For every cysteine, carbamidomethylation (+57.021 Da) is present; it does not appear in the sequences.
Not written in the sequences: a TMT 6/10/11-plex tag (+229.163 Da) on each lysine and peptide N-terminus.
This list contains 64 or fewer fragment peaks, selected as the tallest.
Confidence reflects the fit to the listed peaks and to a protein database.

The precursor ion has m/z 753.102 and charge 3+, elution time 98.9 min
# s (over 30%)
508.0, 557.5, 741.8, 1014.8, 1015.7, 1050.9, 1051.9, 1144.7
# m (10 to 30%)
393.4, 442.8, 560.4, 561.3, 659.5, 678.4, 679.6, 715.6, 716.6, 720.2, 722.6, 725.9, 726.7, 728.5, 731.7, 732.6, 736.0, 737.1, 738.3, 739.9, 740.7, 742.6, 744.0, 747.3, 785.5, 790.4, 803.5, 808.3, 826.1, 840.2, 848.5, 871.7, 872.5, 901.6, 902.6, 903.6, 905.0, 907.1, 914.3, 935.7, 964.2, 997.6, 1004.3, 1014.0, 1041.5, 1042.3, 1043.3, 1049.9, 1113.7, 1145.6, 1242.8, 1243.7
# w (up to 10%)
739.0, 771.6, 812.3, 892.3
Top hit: TNASISVLEVPKEQQR
Chance of being right: 99%
Modified residues: only the fixed ones | Molecular formula: C92[13C]8H171N25[15N]2O31 | Protein match: Signal-induced proliferation-associated 1-like protein 3 (SIPA1L3, O60292) | Protein positions: 469-484 | Observed mass: 2256.284 Da
Ions assigned: y6^2 or b8^2 at 508.0; y7^2 at 557.5; y4 at 560.4; y9^2 at 678.4; b5 at 716.6; prec-H2O^3 at 747.3; y11^2 at 771.6; b6-H2O at 785.5; b6 at 803.5; y13^2 at 871.7; b7 at 902.6; b7 iso1 at 903.6; y14^2 at 907.1; b13^2 at 914.3; y15^2 at 964.2; y6 at 1014.8; b15^2 at 1042.3; y7 at 1113.7; b9 at 1144.7; b9 iso1 at 1145.6; y8 at 1242.8; b10 at 1243.7

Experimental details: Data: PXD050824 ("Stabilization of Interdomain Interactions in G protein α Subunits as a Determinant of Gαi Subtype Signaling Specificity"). Sample species: Homo sapiens. Digestion: trypsin. Acquired on Orbitrap Fusion with CID. Fragments were measured at unit resolution, so match them within 0.5 m/z.